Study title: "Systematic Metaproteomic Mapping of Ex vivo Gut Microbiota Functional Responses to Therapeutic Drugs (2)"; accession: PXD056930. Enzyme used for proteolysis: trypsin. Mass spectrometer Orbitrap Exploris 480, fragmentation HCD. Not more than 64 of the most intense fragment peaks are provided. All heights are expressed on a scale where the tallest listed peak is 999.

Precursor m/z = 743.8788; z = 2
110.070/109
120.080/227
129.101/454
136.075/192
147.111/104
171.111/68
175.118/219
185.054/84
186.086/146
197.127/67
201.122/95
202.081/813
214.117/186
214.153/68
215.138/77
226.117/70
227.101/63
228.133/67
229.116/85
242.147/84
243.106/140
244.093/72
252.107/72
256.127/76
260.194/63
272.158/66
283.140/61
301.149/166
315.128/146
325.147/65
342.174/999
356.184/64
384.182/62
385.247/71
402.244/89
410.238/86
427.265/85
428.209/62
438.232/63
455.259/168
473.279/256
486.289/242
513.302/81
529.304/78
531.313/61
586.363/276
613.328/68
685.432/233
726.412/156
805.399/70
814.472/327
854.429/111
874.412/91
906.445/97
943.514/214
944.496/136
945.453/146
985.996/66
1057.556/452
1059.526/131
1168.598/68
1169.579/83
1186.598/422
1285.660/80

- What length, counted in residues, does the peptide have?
  13 residues.

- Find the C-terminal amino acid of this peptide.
  Arginine, i.e. R.

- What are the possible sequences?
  {"SNVENEEVIAQVR": "99%"}

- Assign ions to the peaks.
  m/z 175.12: y1+
m/z 185.05: b2-NH3+
m/z 202.08: b2+
m/z 283.14: b3-H2O+
m/z 301.15: b3+
m/z 402.24: y3+
m/z 473.28: y4+
m/z 586.36: y5+
m/z 685.43: y6+
m/z 814.47: y7+
m/z 943.51: y8+
m/z 1057.56: y9+
m/z 1168.60: y10-H2O+
m/z 1169.58: y10-NH3+
m/z 1186.60: y10+
m/z 1285.66: y11+

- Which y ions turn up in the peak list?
  y1, y3, y4, y5, y6, y7, y8, y9, y10 and y11.

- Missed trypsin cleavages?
  There are none.